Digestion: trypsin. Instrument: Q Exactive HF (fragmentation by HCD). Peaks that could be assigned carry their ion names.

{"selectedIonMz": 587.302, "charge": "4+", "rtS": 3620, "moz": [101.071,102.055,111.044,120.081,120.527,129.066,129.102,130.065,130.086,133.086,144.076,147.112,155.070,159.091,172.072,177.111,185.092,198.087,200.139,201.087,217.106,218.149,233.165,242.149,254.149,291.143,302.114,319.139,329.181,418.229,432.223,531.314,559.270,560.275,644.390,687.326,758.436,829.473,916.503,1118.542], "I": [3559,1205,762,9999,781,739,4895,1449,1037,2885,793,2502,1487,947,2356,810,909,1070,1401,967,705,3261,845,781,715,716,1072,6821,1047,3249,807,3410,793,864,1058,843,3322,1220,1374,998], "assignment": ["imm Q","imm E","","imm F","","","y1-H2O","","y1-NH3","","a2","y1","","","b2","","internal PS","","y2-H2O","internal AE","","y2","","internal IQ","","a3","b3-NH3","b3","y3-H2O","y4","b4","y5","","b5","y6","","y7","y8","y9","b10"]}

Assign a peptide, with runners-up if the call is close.
NGFIQSLKDDPSQSANLLAEAK, 99%